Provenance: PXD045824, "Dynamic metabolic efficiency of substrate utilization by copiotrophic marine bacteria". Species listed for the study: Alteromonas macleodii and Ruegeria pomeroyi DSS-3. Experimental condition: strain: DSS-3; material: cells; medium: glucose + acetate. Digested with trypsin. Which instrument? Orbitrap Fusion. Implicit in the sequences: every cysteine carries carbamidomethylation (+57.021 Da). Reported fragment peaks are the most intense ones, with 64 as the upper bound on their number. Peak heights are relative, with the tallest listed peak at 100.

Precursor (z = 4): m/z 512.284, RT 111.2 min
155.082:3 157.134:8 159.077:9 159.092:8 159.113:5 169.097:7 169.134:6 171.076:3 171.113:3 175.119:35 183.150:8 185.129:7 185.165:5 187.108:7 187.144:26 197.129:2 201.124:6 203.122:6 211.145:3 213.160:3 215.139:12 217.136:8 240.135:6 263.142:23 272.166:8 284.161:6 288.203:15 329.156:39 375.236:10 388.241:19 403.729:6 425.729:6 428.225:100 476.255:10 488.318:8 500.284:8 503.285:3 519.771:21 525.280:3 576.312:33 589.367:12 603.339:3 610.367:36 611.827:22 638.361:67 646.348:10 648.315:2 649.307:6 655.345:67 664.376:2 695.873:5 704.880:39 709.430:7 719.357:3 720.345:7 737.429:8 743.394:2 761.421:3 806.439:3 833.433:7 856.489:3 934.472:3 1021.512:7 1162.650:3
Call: RGDVPIVSALSTLAYDGRR - 99%
Modifications: none; Elemental formula: C88H148N28O28; Calculated monoisotopic mass: 2045.1018 Da; Bonds covered: 12 of 18; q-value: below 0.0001; From protein: Peptidoglycan-binding protein, putative (SPO3617, Q5LME6); Location: 149-167; Organism: Ruegeria pomeroyi; Precursor neutral mass: 2045.107 Da; Order not shown by the fragments: R1-D3, L13-D16, G17-R18
Fragment assignments: 157.134 int(AL-CO) | 159.077 int(SA) | 159.113 int(VS-CO) | 169.097 int(VS-H2O) | 169.134 int(VP-CO) | 175.119 y1 | 183.150 int(PI-CO) | 185.129 int(AL) | 185.165 int(IV-CO) | 187.108 int(VS) | 187.144 int(TL-CO) | 197.129 int(VP) | 201.124 int(LS) | 211.145 int(PI) | 213.160 int(IV) | 215.139 int(TL) | 263.142 b5²⁺ | 329.156 b3 | 388.241 y3 | 403.729 b8-H2O²⁺ | 425.729 y7²⁺ | 428.225 b4 | 476.255 y8²⁺ | 519.771 y9²⁺ | 525.280 b5 | 576.312 y10²⁺ | 610.367 a6 | 611.827 y11²⁺ | 638.361 b6 | 648.315 y5-H2O | 649.307 y5-NH3 | 655.345 y12²⁺ | 695.873 y13-H2O²⁺ | 704.880 y13²⁺ | 709.430 a7 | 719.357 y6-H2O | 720.345 y6-NH3 | 737.429 b7 | 761.421 y14²⁺ | 833.433 y7-NH3 | 934.472 y8-NH3 | 1021.512 y9-NH3